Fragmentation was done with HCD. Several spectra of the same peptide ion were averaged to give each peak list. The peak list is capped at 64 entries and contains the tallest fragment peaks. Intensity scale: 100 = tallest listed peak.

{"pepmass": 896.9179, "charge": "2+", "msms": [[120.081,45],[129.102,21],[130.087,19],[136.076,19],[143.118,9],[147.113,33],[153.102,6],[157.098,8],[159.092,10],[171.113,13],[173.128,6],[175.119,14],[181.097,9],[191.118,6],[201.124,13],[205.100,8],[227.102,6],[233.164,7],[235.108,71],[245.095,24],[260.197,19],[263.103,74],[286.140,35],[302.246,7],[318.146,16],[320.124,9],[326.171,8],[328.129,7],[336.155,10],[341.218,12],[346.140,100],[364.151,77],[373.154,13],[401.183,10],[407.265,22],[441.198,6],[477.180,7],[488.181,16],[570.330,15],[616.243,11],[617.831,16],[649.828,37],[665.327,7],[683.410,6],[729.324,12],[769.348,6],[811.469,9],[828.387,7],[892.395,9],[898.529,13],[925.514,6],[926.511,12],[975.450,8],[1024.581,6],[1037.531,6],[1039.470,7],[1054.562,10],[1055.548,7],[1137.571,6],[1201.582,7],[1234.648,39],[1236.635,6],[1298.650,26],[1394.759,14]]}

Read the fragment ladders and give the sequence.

The precursor at m/z 896.9179 with charge 2+ has a neutral mass of 1791.821 Da.

y-ion series, C-terminus onward, starting at 19.018 (water plus a proton):
y1 147.113: +128.095 = K
y2 260.197: +113.084 = L/I
y3 407.265: +147.068 = F
y4 570.330: +163.065 = Y
y5 683.410: +113.080 = L/I
y6 811.469: +128.059 = Q
y7 926.511: +115.042 = D
y8 1054.562: +128.051 = Q
y9 1201.582: +147.020 = M(+15.99)
y10 1298.650: +97.068 = P
Step from the last y ion to MH+: 494.18 = an open gap

The b series goes from the N-terminus, and its starting value is a proton (1.007):
b2 263.103: +262.096 = a gap that fits D + F, or M + M (order open)
b3 364.151: +101.048 = T

The complement of y 1298.650 lies 131.03 from b 364.151: M

From these steps alone: (262.096 Da)TMPM[+15.9949]QDQLYFLK. Read L as L or I.

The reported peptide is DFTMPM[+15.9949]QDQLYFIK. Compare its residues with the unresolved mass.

DF weighs 262.095, for the gap of 262.096.
The peptide's calculated mass is 1791.821 Da.

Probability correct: 0.99
Identified fragments: 147.113 [y1], 260.197 [y2], 407.265 [y3], 570.330 [y4], 683.410 [y5], 811.469 [y6], 926.511 [y7], 1054.562 [y8], 1201.582 [y9], 1298.650 [y10], 649.828 [y10++], 263.103 [b2], 364.151 [b3], 129.102 [y1-H2O], 130.087 [y1-NH3], 1037.531 [y8-NH3], 1234.648 [y10-CH4SO], 617.831 [y10-CH4SO++], 245.095 [b2-H2O], 346.140 [b3-H2O], 477.180 [b4-H2O], 235.108 [a2], 336.155 [a3], 373.154 [internal PM[+15.9949]Q], 488.181 [internal PM[+15.9949]QD], 616.243 [internal PM[+15.9949]QDQ], 729.324 [internal PM[+15.9949]QDQL], 120.081 [immonium F], 136.076 [immonium Y], 1055.548 [y8 13C]